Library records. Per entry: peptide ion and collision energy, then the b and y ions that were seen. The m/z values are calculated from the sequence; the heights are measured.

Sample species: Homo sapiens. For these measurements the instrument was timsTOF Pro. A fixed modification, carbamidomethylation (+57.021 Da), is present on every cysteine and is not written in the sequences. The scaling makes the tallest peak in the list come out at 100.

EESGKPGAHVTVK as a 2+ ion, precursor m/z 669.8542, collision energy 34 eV
246.181 = 8 y2+
259.092 = 2 b2+
346.124 = 5 b3+
347.229 = 18 y3+
403.146 = 9 b4+
446.297 = 12 y4+
531.241 = 13 b5+
583.356 = 8 y5+
628.294 = 6 b6+
654.393 = 3 y6+
685.315 = 2 b7+
711.415 = 11 y7+
756.352 = 3 b8+
808.468 = 100 y8+
893.411 = 9 b9+
936.562 = 4 y9+
992.480 = 10 b10+
993.584 = 4 y10+
1080.616 = 5 y11+
1093.527 = 5 b11+
1192.596 = 5 b12+
1209.659 = 1 y12+

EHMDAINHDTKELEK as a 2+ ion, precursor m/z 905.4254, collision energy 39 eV
267.109 = 85 b2+
389.239 = 21 y3+
398.149 = 48 b3+
513.176 = 40 b4+
584.213 = 21 b5+
646.377 = 75 y5+
697.297 = 52 b6+
747.425 = 50 y6+
811.340 = 58 b7+
948.399 = 52 b8+
1063.426 = 100 b9+
1113.553 = 79 y9+
1226.638 = 54 y10+
1297.675 = 96 y11+

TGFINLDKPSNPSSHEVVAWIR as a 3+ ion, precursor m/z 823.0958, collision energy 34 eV
288.203 = 61 y2+
306.145 = 72 b3+
372.232 = 68 y6++
419.229 = 34 b4+
474.282 = 52 y3+
505.283 = 80 y8++
533.272 = 34 b5+
537.285 = 86 b10++
545.319 = 70 y4+
548.799 = 32 y9++
594.306 = 39 b11++
640.841 = 72 y11++
644.388 = 59 y5+
646.356 = 87 b6+
686.349 = 71 b13++
697.862 = 72 y12++
741.378 = 78 y13++
743.456 = 89 y6+
761.383 = 16 b7+
789.905 = 90 y14++
798.394 = 15 b15++
853.952 = 73 y15++
862.916 = 63 b16++
872.499 = 39 y7+
889.478 = 32 b8+
911.466 = 59 y16++
912.450 = 97 b17++
961.984 = 13 b18++
968.008 = 73 y17++
997.503 = 63 b19++
1009.558 = 41 y8+
1025.029 = 100 y18++
1081.571 = 54 y19++
1096.590 = 16 y9+
1147.084 = 52 b21++
1183.616 = 15 y21++
1183.622 = 27 y10+
1187.605 = 30 b11+
1280.675 = 43 y11+
1458.722 = 65 b14+

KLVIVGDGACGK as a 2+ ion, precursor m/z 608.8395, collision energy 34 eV
242.186 = 25 b2+
341.255 = 44 b3+
364.165 = 100 y3+
435.202 = 38 y4+
454.339 = 14 b4+
492.223 = 35 y5+
553.407 = 38 b5+
607.250 = 58 y6+
610.429 = 21 b6+
664.272 = 88 y7+
725.456 = 15 b7+
763.340 = 94 y8+
853.514 = 19 b9+
876.424 = 58 y9+
975.493 = 34 y10+
1070.566 = 19 b11+
1088.577 = 24 y11+

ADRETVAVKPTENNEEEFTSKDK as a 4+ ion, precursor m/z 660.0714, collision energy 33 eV
262.140 = 32 y2+
343.172 = 26 b3+
363.195 = 39 y6++
390.235 = 14 y3+
472.215 = 26 b4+
477.267 = 38 y4+
534.296 = 40 b10++
556.759 = 54 y9++
573.263 = 26 b5+
578.314 = 31 y5+
584.820 = 28 b11++
649.341 = 32 b12++
670.802 = 44 y11++
672.331 = 39 b6+
706.362 = 100 b13++
725.383 = 31 y6+
735.323 = 39 y12++
743.368 = 47 b7+
763.384 = 25 b14++
827.905 = 6 b15++
834.373 = 45 y14++
842.437 = 60 b8+
854.425 = 39 y7+
892.427 = 14 b16++
956.948 = 35 b17++
970.532 = 28 b9+
983.468 = 39 y8+
983.474 = 11 y17++
1030.482 = 6 b18++
1112.511 = 15 y9+

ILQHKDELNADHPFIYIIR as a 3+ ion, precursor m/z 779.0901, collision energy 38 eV
227.175 = 14 b2+
288.203 = 7 y2+
355.234 = 29 b3+
401.287 = 41 y3+
461.281 = 35 y7++
489.274 = 9 b8++
492.293 = 36 b4+
529.811 = 77 y8++
546.296 = 18 b9++
564.350 = 19 y4+
581.814 = 19 b10++
587.324 = 20 y9++
620.388 = 43 b5+
622.843 = 18 y10++
639.328 = 31 b11++
677.434 = 43 y5+
679.864 = 24 y11++
707.857 = 60 b12++
735.415 = 25 b6+
736.406 = 19 y12++
756.384 = 16 b13++
800.928 = 16 y13++
824.503 = 23 y6+
829.918 = 18 b14++
858.441 = 58 y14++
864.457 = 13 b7+
886.460 = 22 b15++
921.556 = 100 y7+
922.489 = 44 y15++
967.992 = 18 b16++
977.541 = 16 b8+
991.018 = 32 y16++
1024.534 = 9 b17++
1055.047 = 9 y17++
1058.615 = 18 y8+
1081.076 = 8 b18++
1091.584 = 14 b9+
1111.589 = 21 y18++
1162.621 = 15 b10+
1173.641 = 15 y9+
1244.679 = 4 y10+
1277.648 = 13 b11+
1358.722 = 6 y11+
1414.707 = 8 b12+

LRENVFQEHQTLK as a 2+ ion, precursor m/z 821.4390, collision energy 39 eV
260.197 = 48 y2+
270.192 = 36 b2+
361.245 = 54 y3+
399.235 = 17 b3+
489.303 = 43 y4+
513.278 = 23 b4+
612.346 = 28 b5+
626.362 = 100 y5+
755.405 = 23 y6+
759.415 = 67 b6+
887.473 = 41 b7+
1016.516 = 18 b8+
1129.600 = 10 y9+
1153.575 = 18 b9+
1243.643 = 39 y10+
1281.633 = 10 b10+

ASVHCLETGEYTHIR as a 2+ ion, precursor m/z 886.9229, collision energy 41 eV
288.203 = 37 y2+
395.204 = 73 b4+
425.262 = 25 y3+
526.310 = 44 y4+
555.234 = 90 b5+
668.318 = 100 b6+
689.373 = 17 y5+
797.361 = 88 b7+
875.437 = 80 y7+
898.409 = 73 b8+
976.485 = 39 y8+
1084.473 = 37 b10+
1105.527 = 19 y9+
1218.611 = 49 y10+
1247.536 = 42 b11+
1378.642 = 17 y11+

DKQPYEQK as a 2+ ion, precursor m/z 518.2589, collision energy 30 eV
244.129 = 13 b2+
275.171 = 23 y2+
372.188 = 18 b3+
404.214 = 19 y3+
469.241 = 13 b4+
567.277 = 18 y4+
632.304 = 13 b5+
664.330 = 100 y5+
761.346 = 16 b6+
792.389 = 30 y6+

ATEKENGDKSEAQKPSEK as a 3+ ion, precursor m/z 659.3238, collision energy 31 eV
276.155 = 26 y2+
430.230 = 54 b4+
460.240 = 62 y4+
487.233 = 26 b9++
502.256 = 41 y9++
530.749 = 40 b10++
559.272 = 21 b5+
566.304 = 31 y10++
588.335 = 60 y5+
595.270 = 55 b11++
630.789 = 19 b12++
652.328 = 19 y12++
694.818 = 41 b13++
709.350 = 21 y13++
716.394 = 50 y6+
773.871 = 100 y14++
787.431 = 9 y7+
837.918 = 35 y15++
845.364 = 29 b8+
902.440 = 25 y16++
915.429 = 55 b17++
952.963 = 23 y17++
1003.505 = 32 y9+
1260.570 = 9 b12+

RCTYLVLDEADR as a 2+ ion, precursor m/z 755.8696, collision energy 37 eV
361.183 = 11 y3+
418.187 = 46 b3+
490.226 = 100 y4+
605.253 = 51 y5+
694.334 = 11 b5+
793.403 = 83 b6+
1021.514 = 43 b8+
1093.552 = 49 y9+
1150.556 = 21 b9+
1354.631 = 10 y11+

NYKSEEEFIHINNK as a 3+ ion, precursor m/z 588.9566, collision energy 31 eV
313.174 = 63 y5++
369.716 = 19 y6++
375.199 = 62 y3+
376.167 = 64 b6++
443.251 = 43 y7++
488.283 = 94 y4+
493.241 = 53 b4+
507.772 = 25 y8++
514.222 = 40 b8++
572.293 = 26 y9++
622.283 = 19 b5+
625.342 = 100 y5+
636.815 = 62 y10++
639.293 = 20 b10++
680.331 = 55 y11++
695.836 = 50 b11++
738.426 = 32 y6+
744.378 = 67 y12++
751.326 = 56 b6+
752.857 = 74 b12++
809.878 = 58 b13++
825.910 = 48 y13++
880.368 = 38 b7+
885.494 = 18 y7+
1014.537 = 21 y8+
1027.437 = 20 b8+
1359.654 = 9 y11+